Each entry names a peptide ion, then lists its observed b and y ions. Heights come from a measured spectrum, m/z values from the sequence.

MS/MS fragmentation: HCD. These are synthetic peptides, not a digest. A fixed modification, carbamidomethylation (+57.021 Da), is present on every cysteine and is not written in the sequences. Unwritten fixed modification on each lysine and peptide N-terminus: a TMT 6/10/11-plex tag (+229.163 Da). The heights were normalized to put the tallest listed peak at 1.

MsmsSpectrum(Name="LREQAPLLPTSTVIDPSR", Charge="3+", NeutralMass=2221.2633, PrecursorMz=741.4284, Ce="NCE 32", moz=[359.204, 575.861, 1072.563, 519.319, 932.541, 1150.715, 1037.630, 536.785, 874.463, 462.777, 975.511, 587.315, 787.431, 175.119, 674.911, 414.250, 686.383, 768.951, 818.485, 827.494, 718.427, 474.231, 624.387, 1185.647, 875.027, 378.732, 593.327, 756.457, 1024.583, 1395.784, 314.703, 343.254, 924.546, 1298.731], intensity=[1.00, 0.71, 0.62, 0.52, 0.49, 0.39, 0.19, 0.17, 0.17, 0.16, 0.15, 0.12, 0.09, 0.08, 0.08, 0.07, 0.07, 0.07, 0.07, 0.07, 0.05, 0.04, 0.04, 0.04, 0.03, 0.02, 0.02, 0.02, 0.02, 0.02, 0.01, 0.01, 0.01, 0.01], assignment=["y3", "b8 2+", "y10", "b7 2+", "b15 2+", "b8", "b7", "y10 2+", "y8", "b6 2+", "y9", "y5", "y7", "y1", "b10 2+", "b5 2+", "y6", "b12 2+", "b13 2+", "b5", "b11 2+", "y4", "b9 2+", "y11", "b14 2+", "b4 2+", "y11 2+", "b4", "b17 2+", "y13", "b3 2+", "b1", "b6", "y12"])

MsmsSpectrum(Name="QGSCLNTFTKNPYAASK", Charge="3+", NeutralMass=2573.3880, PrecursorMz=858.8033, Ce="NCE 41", moz=[865.498, 376.276, 534.345, 463.308, 605.382, 358.229, 662.313, 855.456, 889.440, 775.397, 502.282, 990.488, 979.541, 768.445, 798.434, 415.250, 120.081, 719.427, 1109.091, 1238.604], intensity=[1.00, 0.91, 0.82, 0.79, 0.61, 0.57, 0.53, 0.38, 0.35, 0.32, 0.30, 0.26, 0.24, 0.23, 0.22, 0.17, 0.15, 0.12, 0.10, 0.10], assignment=["y6", "y1", "y3", "y2", "y4", "b1", "b4", "b11 2+", "b6", "b5", "b3", "b7", "y7", "y5", "b10 2+", "b2", "immonium F", "y9 2+", "y16 2+", "b9"])

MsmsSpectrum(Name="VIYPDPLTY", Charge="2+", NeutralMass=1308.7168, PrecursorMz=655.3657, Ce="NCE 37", moz=[817.466, 605.386, 442.323, 329.239, 283.129, 182.081, 1027.603, 493.266, 914.518], intensity=[1.00, 0.56, 0.30, 0.18, 0.14, 0.12, 0.03, 0.02, 0.02], assignment=["b5", "b3", "b2", "b1", "y2", "y1", "b7", "y4", "b6"])

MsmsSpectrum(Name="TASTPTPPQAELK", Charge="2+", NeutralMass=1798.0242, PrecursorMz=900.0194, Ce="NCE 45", moz=[489.287, 331.218, 402.255, 376.276, 590.335, 489.360, 689.440, 914.551, 618.402, 1011.604, 788.435, 817.498, 506.305, 457.779, 687.387], intensity=[1.00, 0.90, 0.83, 0.65, 0.52, 0.39, 0.24, 0.19, 0.17, 0.17, 0.13, 0.07, 0.04, 0.02, 0.02], assignment=["b3", "b1", "b2", "y1", "b4", "y2", "y4", "y6", "y3", "y7", "b6", "y5", "y7 2+", "y6 2+", "b5"])

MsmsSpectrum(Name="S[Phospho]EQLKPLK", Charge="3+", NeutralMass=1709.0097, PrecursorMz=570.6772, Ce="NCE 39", moz=[376.276, 586.413, 472.339, 528.881, 592.910, 562.810, 397.169, 489.360, 657.431, 667.878, 943.670, 293.710], intensity=[1.00, 0.62, 0.14, 0.08, 0.08, 0.07, 0.06, 0.06, 0.05, 0.02, 0.02, 0.01], assignment=["y1", "y3", "y4 2+", "y5 2+", "y6 2+", "b5 2+", "b1", "y2", "y7 2+", "b7 2+", "y4", "y3 2+"])

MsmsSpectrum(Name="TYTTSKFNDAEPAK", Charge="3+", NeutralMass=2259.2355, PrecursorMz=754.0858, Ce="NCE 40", moz=[544.366, 758.906, 376.276, 744.445, 331.218, 494.281, 859.472, 595.329, 858.946, 447.313, 570.837, 673.408, 696.377, 794.425, 783.409, 973.515, 701.393, 965.520, 1120.584, 644.371, 739.424, 782.940, 1516.805, 833.464, 883.988, 272.686, 907.472, 1140.667, 1716.885, 942.991, 1587.842], intensity=[1.00, 0.50, 0.45, 0.30, 0.28, 0.16, 0.16, 0.14, 0.13, 0.11, 0.10, 0.10, 0.10, 0.09, 0.08, 0.08, 0.07, 0.06, 0.06, 0.04, 0.04, 0.04, 0.04, 0.03, 0.03, 0.02, 0.02, 0.02, 0.02, 0.01, 0.01], assignment=["y3", "b9 2+", "y1", "y5", "b1", "b2", "y6", "b3", "b11 2+", "y2", "b6 2+", "y4", "b4", "b10 2+", "b5", "y7", "b8 2+", "y13 2+", "y8", "b7 2+", "y9 2+", "y10 2+", "b9", "y11 2+", "y12 2+", "y3 2+", "b12 2+", "b6", "b11", "b13 2+", "b10"])

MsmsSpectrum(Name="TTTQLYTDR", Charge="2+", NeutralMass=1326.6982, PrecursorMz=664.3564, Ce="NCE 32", moz=[175.119, 1153.594, 774.456, 661.372, 997.495, 937.519, 331.218, 896.447, 533.313, 432.266, 1038.567, 667.341, 795.400, 554.257, 290.146, 391.194], intensity=[1.00, 0.70, 0.69, 0.67, 0.33, 0.32, 0.20, 0.17, 0.14, 0.12, 0.11, 0.10, 0.10, 0.08, 0.05, 0.05], assignment=["y1", "b8", "b5", "b4", "y8", "b6", "b1", "y7", "b3", "b2", "b7", "y5", "y6", "y4", "y2", "y3"])

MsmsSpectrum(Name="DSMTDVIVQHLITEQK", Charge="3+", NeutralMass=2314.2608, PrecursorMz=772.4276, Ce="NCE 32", moz=[847.509, 734.425, 678.345, 734.887, 991.497, 1218.624, 960.593, 878.413, 376.276, 791.429, 779.344, 1090.565, 1097.652, 504.334, 633.377, 549.329, 1225.710, 906.474, 970.503, 662.893, 768.969, 841.953, 345.197, 986.043, 613.359, 942.527], intensity=[1.00, 0.93, 0.79, 0.69, 0.53, 0.53, 0.52, 0.50, 0.43, 0.40, 0.37, 0.35, 0.28, 0.27, 0.23, 0.22, 0.11, 0.10, 0.09, 0.08, 0.08, 0.07, 0.05, 0.05, 0.04, 0.04], assignment=["y5", "y4", "b10 2+", "b11 2+", "b7", "b9", "y6", "b6", "y1", "b12 2+", "b5", "b8", "y7", "y2", "y3", "y7 2+", "y8", "b14 2+", "b15 2+", "y9 2+", "y11 2+", "b13 2+", "b1", "y15 2+", "y8 2+", "y14 2+"])